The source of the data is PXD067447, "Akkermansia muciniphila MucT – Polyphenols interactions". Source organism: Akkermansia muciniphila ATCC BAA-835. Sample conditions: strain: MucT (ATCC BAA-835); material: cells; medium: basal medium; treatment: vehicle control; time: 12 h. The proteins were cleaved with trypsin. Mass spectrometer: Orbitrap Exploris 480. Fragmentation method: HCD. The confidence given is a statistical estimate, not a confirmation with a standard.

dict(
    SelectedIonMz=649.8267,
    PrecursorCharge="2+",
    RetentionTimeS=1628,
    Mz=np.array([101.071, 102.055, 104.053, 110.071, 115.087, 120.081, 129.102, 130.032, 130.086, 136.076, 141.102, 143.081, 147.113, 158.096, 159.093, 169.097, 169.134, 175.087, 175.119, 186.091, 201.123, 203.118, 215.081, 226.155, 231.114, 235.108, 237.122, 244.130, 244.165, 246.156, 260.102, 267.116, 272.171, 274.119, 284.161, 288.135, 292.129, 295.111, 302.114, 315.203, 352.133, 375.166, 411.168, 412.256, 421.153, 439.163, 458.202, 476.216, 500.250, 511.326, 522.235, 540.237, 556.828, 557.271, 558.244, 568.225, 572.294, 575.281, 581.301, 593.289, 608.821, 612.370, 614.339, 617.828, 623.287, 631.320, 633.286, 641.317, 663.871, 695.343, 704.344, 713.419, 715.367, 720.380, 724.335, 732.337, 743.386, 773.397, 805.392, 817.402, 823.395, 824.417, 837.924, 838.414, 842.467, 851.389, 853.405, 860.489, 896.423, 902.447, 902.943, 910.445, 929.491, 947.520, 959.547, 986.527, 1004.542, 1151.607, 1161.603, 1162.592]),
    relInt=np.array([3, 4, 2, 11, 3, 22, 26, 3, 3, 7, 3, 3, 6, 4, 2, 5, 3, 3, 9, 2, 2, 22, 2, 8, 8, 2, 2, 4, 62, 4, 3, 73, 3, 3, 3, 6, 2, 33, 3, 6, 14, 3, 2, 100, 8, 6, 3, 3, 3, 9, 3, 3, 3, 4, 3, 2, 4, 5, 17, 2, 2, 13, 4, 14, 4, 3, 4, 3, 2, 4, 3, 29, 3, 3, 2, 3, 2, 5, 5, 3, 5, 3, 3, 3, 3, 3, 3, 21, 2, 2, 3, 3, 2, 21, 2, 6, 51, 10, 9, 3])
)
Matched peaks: {"147.11": "y1", "244.17": "y2", "315.20": "y3", "412.26": "y4", "511.33": "y5", "612.37": "y6", "713.42": "y7", "860.49": "y8", "947.52": "y9", "1004.54": "y10", "1151.61": "y11", "295.11": "b2", "352.13": "b3", "439.16": "b4", "129.10": "y1-18", "130.09": "y1-17", "226.16": "y2-18", "986.53": "y10-18", "231.11": "b2-64", "288.14": "b3-64", "375.17": "b4-64", "421.15": "b4-18", "522.24": "b5-64", "568.23": "b5-18", "623.29": "b6-64", "724.34": "b7-64", "823.40": "b8-64", "267.12": "a2", "411.17": "a4", "617.83": "prec-64^2", "641.32": "prec-17^2", "141.10": "PA-28 internal", "169.10": "PA internal", "201.12": "TV internal", "235.11": "SF internal", "274.12": "FGS-18 internal", "292.13": "FGS internal", "104.05": "imm M", "120.08": "imm F"}
Rank 1: M(ox)FGSFTTVPAPK
Probability: 99%
Molecular formula: C60H91N13O17S
Calculated monoisotopic mass: 1297.6377 Da
Explained intensity: 71%
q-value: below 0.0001
From protein: Polymer-forming cytoskeletal protein (Amuc_1454, B2UL03)
Location: 1-12